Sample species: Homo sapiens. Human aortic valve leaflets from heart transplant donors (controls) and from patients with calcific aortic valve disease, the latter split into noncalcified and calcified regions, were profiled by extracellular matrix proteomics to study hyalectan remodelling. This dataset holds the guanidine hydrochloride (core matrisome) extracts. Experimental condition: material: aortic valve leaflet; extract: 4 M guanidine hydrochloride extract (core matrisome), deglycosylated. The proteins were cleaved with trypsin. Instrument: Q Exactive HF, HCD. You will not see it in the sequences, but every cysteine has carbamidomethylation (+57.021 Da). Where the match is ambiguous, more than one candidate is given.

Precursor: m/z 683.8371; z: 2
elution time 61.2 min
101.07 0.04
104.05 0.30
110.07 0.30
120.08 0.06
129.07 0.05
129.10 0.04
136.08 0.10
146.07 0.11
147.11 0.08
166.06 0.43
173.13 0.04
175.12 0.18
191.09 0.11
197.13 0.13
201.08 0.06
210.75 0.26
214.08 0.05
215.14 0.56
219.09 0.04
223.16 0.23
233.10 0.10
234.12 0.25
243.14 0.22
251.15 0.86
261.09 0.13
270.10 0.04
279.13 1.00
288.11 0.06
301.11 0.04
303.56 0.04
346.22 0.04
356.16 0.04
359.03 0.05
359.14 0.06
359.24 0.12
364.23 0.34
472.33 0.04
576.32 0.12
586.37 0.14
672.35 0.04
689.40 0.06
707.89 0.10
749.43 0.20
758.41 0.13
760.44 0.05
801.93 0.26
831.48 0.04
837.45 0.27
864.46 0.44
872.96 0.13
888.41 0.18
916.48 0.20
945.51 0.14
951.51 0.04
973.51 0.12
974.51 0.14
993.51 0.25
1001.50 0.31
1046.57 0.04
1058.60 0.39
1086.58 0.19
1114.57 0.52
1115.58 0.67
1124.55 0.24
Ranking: {"EIMEN[+0.9840]YNIALR": "99%"}
PTMs: deamidation on N5
Formula: C59H95N15O20S
Backbone bonds with an ion: 8 of 10
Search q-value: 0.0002
Observed mass: 1365.660 Da
Residues whose order the peaks leave open: E1-I2, A9-L10
Assigned peaks: M immonium at 104.05, Y immonium at 136.08, y1 at 175.12, a2 at 215.14, b2 at 243.14, b3-18 at 356.16, y3 at 359.24, y4 at 472.33, y5 at 586.37, y6 at 749.43, y7 at 864.46, y8 at 993.51, y9 at 1124.55